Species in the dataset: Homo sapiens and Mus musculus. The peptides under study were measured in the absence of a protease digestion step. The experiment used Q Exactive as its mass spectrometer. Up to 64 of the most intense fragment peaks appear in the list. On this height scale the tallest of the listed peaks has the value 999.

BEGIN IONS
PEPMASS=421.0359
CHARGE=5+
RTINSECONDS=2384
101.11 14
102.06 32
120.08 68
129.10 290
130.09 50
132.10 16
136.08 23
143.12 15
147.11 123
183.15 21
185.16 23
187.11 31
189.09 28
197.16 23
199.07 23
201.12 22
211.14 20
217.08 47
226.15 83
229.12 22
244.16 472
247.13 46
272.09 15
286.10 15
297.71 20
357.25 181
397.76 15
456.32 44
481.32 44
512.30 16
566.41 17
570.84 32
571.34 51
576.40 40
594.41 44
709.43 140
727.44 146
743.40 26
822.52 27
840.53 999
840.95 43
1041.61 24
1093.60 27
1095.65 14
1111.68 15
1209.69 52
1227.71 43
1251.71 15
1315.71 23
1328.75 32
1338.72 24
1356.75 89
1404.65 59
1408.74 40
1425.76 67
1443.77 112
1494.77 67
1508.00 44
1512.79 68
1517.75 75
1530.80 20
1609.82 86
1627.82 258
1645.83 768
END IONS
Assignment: KIETRDGKLVSESSDVLPK, confident
Theoretical neutral mass: 2100.1426 Da; Error: +0.2 ppm; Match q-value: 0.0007; Organism: Homo sapiens; Measured neutral mass: 2100.143 Da; Residues whose order the peaks leave open: K1-D6, G7-L9
Fragment assignments: 101.11 is a1, 102.06 is E immonium, 129.10 is y1-H2O, 130.09 is y1-NH3, 147.11 is y1, 183.15 is internal LP-CO, 187.11 is internal VS, 189.09 is internal SE-CO, 199.07 is internal SE-H2O, 211.14 is internal LP, 217.08 is internal SE, 226.15 is y2-H2O, 244.16 is y2, 357.25 is y3, 456.32 is y4, 512.30 is b9-H2O²⁺, 570.84 is b10²⁺, 571.34 is y5, 743.40 is b6, 1041.61 is b9, 1209.69 is b11-H2O, 1227.71 is b11, 1328.75 is a12, 1338.72 is b12-H2O, 1356.75 is b12, 1425.76 is b13-H2O, 1443.77 is b13, 1512.79 is b14-H2O, 1530.80 is b14, 1627.82 is b15-H2O, 1645.83 is b15